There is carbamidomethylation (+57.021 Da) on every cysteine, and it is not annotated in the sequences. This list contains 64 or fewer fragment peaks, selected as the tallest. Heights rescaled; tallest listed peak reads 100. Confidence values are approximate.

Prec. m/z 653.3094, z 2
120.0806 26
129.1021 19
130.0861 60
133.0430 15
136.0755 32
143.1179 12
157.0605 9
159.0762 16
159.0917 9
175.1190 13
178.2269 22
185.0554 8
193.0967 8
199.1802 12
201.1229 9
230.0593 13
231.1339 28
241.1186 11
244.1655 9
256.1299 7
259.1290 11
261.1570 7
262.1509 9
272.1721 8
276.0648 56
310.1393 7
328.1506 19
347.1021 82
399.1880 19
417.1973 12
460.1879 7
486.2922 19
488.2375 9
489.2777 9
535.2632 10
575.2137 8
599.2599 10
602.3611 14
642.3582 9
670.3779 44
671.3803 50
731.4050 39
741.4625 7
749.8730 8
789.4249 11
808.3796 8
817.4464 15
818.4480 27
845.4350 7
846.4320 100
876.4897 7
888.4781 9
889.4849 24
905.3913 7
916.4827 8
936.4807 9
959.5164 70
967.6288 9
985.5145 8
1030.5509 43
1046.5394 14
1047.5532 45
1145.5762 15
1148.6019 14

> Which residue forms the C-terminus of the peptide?
Arginine, i.e. R.

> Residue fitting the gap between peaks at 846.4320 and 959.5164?
A gap of 113.0844 fits leucine or isoleucine (L/I), residue mass 113.0841.

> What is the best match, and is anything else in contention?
CDALDELNLSR [99%]

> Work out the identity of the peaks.
175.1190: y1, 262.1509: y2, 489.2777: y4, 602.3611: y5, 731.4050: y6, 846.4320: y7, 959.5164: y8, 1030.5509: y9, 1145.5762: y10, 276.0648: b2, 347.1021: b3, 460.1879: b4, 575.2137: b5, 133.0430: a1

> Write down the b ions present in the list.
b2, b3, b4 and b5.

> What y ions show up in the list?
y1, y2, y4, y5, y6, y7, y8, y9 and y10.